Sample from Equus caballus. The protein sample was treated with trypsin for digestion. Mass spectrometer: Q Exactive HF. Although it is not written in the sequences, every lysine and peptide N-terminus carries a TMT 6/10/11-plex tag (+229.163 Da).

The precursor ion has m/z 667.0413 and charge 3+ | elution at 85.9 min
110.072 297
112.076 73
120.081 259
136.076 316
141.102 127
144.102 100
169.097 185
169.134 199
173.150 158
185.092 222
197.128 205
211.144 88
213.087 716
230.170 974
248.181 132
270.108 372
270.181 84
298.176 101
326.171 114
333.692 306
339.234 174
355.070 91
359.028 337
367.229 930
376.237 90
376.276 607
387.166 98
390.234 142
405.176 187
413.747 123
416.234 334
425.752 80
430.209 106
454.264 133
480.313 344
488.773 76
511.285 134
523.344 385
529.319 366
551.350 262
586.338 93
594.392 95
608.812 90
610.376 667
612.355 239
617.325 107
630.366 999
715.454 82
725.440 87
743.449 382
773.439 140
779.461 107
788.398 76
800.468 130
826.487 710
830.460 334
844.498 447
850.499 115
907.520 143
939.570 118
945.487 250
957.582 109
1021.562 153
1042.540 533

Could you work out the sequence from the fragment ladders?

Precursor (3+) at m/z 667.0413: neutral mass 1998.102 Da.

y ladder, starting at 19.018 for water plus a proton, read from the C-terminus:
y1 376.276: +357.258 = K(+229.16)
y2 523.344: +147.068 = F
y3 610.376: +87.032 = S
y4 773.439: +163.063 = Y
y5 830.460: +57.021 = G
y6 945.487: +115.027 = D
y7 1042.540: +97.053 = P
From the last y ion to the intact peptide (MH+): 956.57 = a gap that this step does not resolve

Reading the b ions from the N-terminus, with a proton (1.007) as the start:
b? 416.234: +415.227 = maybe W, or A + D, or E + G, after taking off the terminal +229.16; order not shown
b? 529.319: +113.085 = L/I
b? 630.366: +101.047 = T
b? 743.449: +113.083 = L/I
b? 844.498: +101.049 = T
b? 957.582: +113.084 = L/I

Sequence with mass gaps: (415.227 Da)LTLTLPDGYSFK. L stands for leucine or isoleucine, which have the same mass.

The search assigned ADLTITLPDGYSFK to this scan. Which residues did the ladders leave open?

The gap of 415.227 is [+229.1629]-AD, calculated 415.227.
Its calculated mass is 1998.108 Da, and the precursor gives 1998.102.

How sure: 0.99
Explained peaks: b4 630.366, intact tag 230.170, internal PD 213.087, b6-H2O 826.487, y3 610.376, y1 376.276, y7 1042.540, b6 844.498, y2 523.344, b5 743.449, internal PDG 270.108, b3 529.319, y5 830.460, b2 416.234, imm Y 136.076, imm F 120.081, y6 945.487, b4-H2O 612.355, internal PD-CO 185.092, y4 773.439, b7-H2O 939.570, internal LPD 326.171, b7 957.582, internal LP 211.144, b5-H2O 725.440, a5 715.454